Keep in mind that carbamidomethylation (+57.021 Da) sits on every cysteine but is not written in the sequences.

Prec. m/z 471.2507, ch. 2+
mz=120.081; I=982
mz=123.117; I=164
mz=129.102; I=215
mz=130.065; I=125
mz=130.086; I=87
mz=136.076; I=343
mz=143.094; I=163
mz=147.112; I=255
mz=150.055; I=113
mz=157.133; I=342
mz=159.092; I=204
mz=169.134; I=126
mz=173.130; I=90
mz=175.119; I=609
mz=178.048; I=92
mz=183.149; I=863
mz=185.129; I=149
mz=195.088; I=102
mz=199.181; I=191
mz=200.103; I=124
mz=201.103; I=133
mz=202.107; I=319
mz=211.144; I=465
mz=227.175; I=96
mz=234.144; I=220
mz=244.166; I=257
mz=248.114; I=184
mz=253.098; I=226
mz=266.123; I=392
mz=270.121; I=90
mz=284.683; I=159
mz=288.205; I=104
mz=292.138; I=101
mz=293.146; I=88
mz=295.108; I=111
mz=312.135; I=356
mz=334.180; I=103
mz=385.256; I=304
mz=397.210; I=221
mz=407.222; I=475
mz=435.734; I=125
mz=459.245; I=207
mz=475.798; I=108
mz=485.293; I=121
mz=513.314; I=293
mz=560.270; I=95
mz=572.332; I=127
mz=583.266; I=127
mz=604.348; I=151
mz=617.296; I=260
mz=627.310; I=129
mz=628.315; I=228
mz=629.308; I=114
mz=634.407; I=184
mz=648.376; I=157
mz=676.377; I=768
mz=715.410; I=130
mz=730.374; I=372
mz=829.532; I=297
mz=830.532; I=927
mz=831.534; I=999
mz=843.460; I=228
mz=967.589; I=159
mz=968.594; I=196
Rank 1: AGHYQPLR - 99%
Mods: none | Monoisotopic mass: 940.4879 Da | Error: -1.1 ppm | Matched intensity: 23% | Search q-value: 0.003 | Protein match: 23S rRNA (guanine(745)-N(1))-methyltransferase (rlmA, P36999) | Species: Escherichia coli | Neutral mass: 940.487 Da | Cleavage: one end was not made by the enzyme
Marked peaks: 175.12 y1; 288.21 y2; 385.26 y3; 513.31 y4; 676.38 y5; 407.22 y6++; 435.73 y7++; 266.12 b3; 248.11 b3-H2O; 270.12 b5-H2O++; 136.08 imm. Y

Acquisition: The study's record names Escherichia coli and Saccharomyces cerevisiae. Sample conditions: material: recombinant Trx-Pol32 RBM (aa 248-264) fusion protein expressed in E. coli; treatment: in vitro kinase reaction with TAP-tagged Cdc7. Proteins were cut into peptides with trypsin. Tandem mass spectra were obtained on Orbitrap Exploris 480 by means of HCD fragmentation.